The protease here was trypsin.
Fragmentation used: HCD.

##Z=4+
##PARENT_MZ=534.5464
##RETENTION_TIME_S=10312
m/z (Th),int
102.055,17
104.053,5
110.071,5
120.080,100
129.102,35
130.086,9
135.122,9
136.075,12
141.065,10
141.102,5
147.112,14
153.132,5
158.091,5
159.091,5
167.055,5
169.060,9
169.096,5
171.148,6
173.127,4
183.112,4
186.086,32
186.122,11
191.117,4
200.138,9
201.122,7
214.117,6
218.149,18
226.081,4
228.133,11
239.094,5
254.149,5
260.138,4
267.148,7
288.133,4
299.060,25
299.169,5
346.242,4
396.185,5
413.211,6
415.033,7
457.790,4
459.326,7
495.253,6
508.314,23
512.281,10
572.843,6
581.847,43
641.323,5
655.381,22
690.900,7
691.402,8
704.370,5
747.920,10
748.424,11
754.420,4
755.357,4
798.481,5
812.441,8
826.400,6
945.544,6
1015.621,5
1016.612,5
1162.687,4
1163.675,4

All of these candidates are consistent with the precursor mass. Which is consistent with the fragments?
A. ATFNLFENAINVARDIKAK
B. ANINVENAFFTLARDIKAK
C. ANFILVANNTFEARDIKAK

B - ANINVENAFFTLARDIKAK.

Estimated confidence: 0.99
Fragment matches: 147.112 is y1+, 218.149 is y2+, 346.242 is y3+, 459.326 is y4+, 457.790 is y8++, 1015.621 is y9+, 508.314 is y9++, 1162.687 is y10+, 581.847 is y10++, 655.381 is y11++, 690.900 is y12++, 747.920 is y13++, 812.441 is y14++, 186.086 is b2+, 299.169 is b3+, 413.211 is b4+, 512.281 is b5+, 641.323 is b6+, 755.357 is b7+, 826.400 is b8+, 129.102 is y1-H2O+, 130.086 is y1-NH3+, 200.138 is y2-H2O+, 201.122 is y2-NH3+, 572.843 is y10-H2O++, 169.060 is b2-NH3+, 396.185 is b4-NH3+, 495.253 is b5-NH3+, 158.091 is a2+, 186.122 is int(NV-CO), 214.117 is int(NV), 228.133 is int(NI), 102.055 is imm(E), 120.080 is imm(F), 691.402 is y12++ M+1, 748.424 is y13++ M+1